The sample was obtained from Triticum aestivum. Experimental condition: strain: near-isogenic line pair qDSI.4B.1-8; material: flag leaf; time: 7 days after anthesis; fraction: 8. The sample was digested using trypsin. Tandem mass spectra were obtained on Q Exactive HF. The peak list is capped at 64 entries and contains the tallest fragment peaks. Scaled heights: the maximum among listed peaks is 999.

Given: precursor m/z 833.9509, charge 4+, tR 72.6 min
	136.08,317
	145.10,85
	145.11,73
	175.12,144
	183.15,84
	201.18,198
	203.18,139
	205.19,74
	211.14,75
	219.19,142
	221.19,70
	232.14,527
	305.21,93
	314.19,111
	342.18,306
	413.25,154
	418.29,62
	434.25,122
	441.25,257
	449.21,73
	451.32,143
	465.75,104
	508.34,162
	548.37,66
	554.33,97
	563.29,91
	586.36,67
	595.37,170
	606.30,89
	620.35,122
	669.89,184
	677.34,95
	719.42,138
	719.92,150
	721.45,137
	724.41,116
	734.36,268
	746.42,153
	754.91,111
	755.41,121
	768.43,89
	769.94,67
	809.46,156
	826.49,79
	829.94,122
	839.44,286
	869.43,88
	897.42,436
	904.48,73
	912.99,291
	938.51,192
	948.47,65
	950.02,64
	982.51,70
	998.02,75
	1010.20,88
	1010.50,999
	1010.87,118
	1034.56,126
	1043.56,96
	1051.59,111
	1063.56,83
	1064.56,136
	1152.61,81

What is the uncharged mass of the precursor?
Neutral mass: 3331.774 Da; formula: (m/z − 1.00728) × 4.

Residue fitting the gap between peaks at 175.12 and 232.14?
Gap: 57.02 | Match: glycine (G) | Residue mass: 57.02

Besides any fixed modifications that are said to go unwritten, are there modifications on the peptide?
Reportable modification: yes; an iTRAQ 8-plex tag on the N-terminus.

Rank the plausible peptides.
(+304.21)-EENPRVPIVVTGNDFSTLYAPLIRDGR
Probability correct: 99%
Lower-ranked matches: none

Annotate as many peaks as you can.
imm(Y) = 136.08, y1 = 175.12, y2 = 232.14, tag ion = 305.21, b1 = 434.25, b5^2+ = 465.75, b2 = 563.29, b8^2+ = 620.35, b9^2+ = 669.89, b3 = 677.34, b10^2+ = 719.42, b10^2+ isotope = 719.92, y13^2+ = 754.91, y13^2+ isotope = 755.41, b11^2+ = 769.94, y7-17 = 809.46, y7 = 826.49, b14-17^2+ = 904.48, b14^2+ = 912.99, y17^2+ = 948.47, y18^2+ = 998.02, b25^3+ = 1034.56, y9-17 = 1043.56, y21^2+ = 1152.61

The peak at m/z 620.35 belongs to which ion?
At m/z 620.35 the ion is b8^2+, which denotes the first 8 residues (EENPRVPI), charge 2+.